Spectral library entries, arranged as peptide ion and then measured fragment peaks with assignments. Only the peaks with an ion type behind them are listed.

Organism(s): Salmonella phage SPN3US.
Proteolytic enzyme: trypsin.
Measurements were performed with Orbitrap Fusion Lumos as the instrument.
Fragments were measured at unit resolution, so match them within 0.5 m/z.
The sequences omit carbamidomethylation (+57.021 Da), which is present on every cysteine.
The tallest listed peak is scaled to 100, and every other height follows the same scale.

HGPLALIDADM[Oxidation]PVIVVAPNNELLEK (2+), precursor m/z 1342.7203
- {147.05, 33%} y1
- {195.13, 25%} b2
- {258.18, 27%} y2-H2O
- {276.16, 15%} y2
- {389.35, 29%} y3
- {405.28, 16%} b4
- {458.26, 37%} b5-H2O
- {459.17, 14%} b5-H2O M+1
- {476.18, 90%} b5
- {477.31, 21%} b5 M+1
- {502.42, 36%} y4
- {571.32, 33%} b6-H2O
- {589.39, 64%} b6
- {631.45, 15%} y5
- {702.42, 48%} b7
- {719.64, 14%} y13(2+)
- {817.46, 39%} b8
- {888.48, 19%} b9
- {939.49, 32%} y8-NH3
- {956.50, 100%} y8
- {1003.51, 47%} b10
- {1004.55, 29%} b10 M+1
- {1027.56, 64%} y9
- {1028.50, 30%} y9 M+1
Chance of being right: 0.99

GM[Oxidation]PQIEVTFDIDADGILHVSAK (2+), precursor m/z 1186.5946
- {205.17, 14%} b2
- {284.14, 12%} b3-H2O
- {305.14, 23%} y3
- {404.28, 19%} y4
- {430.10, 23%} b4
- {541.32, 27%} y5
- {543.23, 47%} b5
- {544.20, 18%} b5 M+1
- {654.34, 17%} y6
- {655.29, 21%} b6-NH3
- {771.47, 28%} b7
- {772.48, 13%} b7 M+1
- {824.46, 47%} y8
- {825.40, 13%} y8 M+1
- {915.54, 17%} y17(2+)
- {939.60, 19%} y9
- {940.42, 14%} y9 M+1
- {1010.57, 27%} y10
- {1084.61, 100%} y20(2+)
- {1125.46, 21%} y11
- {1177.68, 18%} p-H2O(2+)
Chance of being right: 0.99